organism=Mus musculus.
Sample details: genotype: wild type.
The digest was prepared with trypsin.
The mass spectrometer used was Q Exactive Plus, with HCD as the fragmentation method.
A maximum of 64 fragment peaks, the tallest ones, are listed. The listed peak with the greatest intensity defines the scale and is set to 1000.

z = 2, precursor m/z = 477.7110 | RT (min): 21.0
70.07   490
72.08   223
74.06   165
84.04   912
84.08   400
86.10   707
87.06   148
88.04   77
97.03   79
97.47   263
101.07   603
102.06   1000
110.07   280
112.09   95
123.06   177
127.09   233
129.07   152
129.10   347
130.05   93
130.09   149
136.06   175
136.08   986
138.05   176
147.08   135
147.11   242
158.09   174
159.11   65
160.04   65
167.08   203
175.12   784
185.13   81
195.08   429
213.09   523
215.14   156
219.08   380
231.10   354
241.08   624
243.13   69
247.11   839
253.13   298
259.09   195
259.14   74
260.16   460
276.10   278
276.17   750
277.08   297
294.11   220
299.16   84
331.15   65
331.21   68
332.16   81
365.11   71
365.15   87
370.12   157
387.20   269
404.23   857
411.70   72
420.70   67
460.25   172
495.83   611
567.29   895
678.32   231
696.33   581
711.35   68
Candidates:
1. EEEYQTR, almost certain
Formula: C39H59N11O17 | Explained intensity: 48% | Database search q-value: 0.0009 | Order taken from the database: none
Labelled peaks:
70.07   490 [none]
72.08   223 [none]
74.06   165 [immonium T]
84.04   912 [immonium E-H2O]
84.08   400 [none]
86.10   707 [none]
87.06   148 [none]
88.04   77 [none]
97.03   79 [none]
97.47   263 [none]
101.07   603 [immonium Q]
102.06   1000 [a1]
110.07   280 [none]
112.09   95 [immonium R-NH3]
123.06   177 [none]
127.09   233 [none]
129.07   152 [none]
129.10   347 [none]
130.05   93 [none]
130.09   149 [none]
136.06   175 [none]
136.08   986 [immonium Y]
138.05   176 [none]
147.08   135 [none]
147.11   242 [none]
158.09   174 [y1-NH3]
159.11   65 [none]
160.04   65 [none]
167.08   203 [none]
175.12   784 [y1]
185.13   81 [none]
195.08   429 [none]
213.09   523 [none]
215.14   156 [none]
219.08   380 [none]
231.10   354 [a2]
241.08   624 [b2-H2O]
243.13   69 [none]
247.11   839 [none]
253.13   298 [none]
259.09   195 [b2]
259.14   74 [y2-NH3]
260.16   460 [none]
276.10   278 [none]
276.17   750 [y2]
277.08   297 [none]
294.11   220 [none]
299.16   84 [none]
331.15   65 [none]
331.21   68 [none]
332.16   81 [none]
365.11   71 [none]
365.15   87 [none]
370.12   157 [b3-H2O]
387.20   269 [y3-NH3]
404.23   857 [y3]
411.70   72 [none]
420.70   67 [none]
460.25   172 [none]
495.83   611 [none]
567.29   895 [y4]
678.32   231 [y5-H2O]
696.33   581 [y5]
711.35   68 [none]